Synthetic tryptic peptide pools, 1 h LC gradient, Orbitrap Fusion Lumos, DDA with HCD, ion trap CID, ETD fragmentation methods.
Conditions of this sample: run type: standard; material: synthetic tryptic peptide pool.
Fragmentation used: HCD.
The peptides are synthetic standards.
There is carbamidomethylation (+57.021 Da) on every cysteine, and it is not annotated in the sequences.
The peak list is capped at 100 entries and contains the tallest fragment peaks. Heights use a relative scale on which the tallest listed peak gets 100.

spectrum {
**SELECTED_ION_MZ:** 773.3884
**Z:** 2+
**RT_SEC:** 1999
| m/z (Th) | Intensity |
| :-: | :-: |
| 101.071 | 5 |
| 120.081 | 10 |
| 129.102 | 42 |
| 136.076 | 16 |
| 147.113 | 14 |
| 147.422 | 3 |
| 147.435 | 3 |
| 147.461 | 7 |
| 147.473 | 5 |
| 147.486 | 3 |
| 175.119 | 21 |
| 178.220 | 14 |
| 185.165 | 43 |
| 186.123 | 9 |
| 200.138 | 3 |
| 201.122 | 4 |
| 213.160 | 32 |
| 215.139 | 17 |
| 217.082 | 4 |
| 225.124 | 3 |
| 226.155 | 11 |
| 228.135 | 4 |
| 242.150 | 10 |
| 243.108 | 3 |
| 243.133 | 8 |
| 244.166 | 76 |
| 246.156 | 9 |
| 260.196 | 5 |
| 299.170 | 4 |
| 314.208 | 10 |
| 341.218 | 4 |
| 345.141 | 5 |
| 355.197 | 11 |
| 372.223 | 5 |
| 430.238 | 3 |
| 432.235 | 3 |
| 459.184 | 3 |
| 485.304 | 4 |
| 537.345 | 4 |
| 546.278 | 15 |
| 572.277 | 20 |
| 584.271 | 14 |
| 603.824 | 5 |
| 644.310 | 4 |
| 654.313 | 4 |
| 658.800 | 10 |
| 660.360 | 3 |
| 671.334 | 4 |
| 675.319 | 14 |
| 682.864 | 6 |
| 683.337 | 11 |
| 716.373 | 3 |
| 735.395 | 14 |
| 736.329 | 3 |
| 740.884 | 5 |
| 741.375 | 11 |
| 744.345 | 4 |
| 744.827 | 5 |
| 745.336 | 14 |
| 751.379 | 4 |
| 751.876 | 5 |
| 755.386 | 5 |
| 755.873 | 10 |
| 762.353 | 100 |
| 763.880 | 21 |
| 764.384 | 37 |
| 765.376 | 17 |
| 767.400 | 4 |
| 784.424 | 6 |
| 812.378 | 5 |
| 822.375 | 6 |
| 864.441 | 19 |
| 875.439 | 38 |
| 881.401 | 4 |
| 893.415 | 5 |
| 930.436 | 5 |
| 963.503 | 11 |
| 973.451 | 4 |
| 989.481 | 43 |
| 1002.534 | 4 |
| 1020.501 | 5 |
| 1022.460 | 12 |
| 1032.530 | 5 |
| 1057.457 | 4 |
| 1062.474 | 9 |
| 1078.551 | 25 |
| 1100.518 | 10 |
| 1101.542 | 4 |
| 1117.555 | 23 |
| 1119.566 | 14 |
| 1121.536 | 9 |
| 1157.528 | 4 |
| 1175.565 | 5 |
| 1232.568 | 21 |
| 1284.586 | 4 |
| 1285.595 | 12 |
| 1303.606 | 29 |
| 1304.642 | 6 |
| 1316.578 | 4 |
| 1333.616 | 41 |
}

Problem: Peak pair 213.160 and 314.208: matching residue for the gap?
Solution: The observed gap, 101.048, agrees with the residue mass of threonine (T), 101.048.

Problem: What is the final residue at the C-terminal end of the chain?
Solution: R, that is, arginine.

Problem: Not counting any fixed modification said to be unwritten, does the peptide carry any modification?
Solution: No modifications to list.

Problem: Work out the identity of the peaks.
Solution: 175.12: y1 +R; 246.16: y2 +A; 432.24: y3 +W; 546.28: y4 +N; 675.32: y5 +E; 762.35: y6 +S; 875.44: y7 +I; 989.48: y8 +N; 1232.57: y10 +DQ; 1333.62: y11 +T; 213.16: b2 +LV; 314.21: b3 +T; 671.33: b6 +DQN; 784.42: b7 +I; 744.35: y6-H2O; 1100.52: y9-NH3; 1316.58: y11-NH3; 658.80: y11-NH3^2; 654.31: b6-NH3; 767.40: b7-NH3; 185.17: a2; 764.38: p-H2O^2; 200.14: internal-NI-CO; 201.12: internal-VT; 217.08: internal-TD; 228.14: internal-NI; 243.11: internal-QN; 345.14: internal-TDQ; 459.18: internal-TDQN; 101.07: Imm-Q

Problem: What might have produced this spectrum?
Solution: LVTDQNISENWAR
Confidence: very high

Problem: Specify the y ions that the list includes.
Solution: y1, y2, y3, y4, y5, y6, y7, y8, y10 and y11.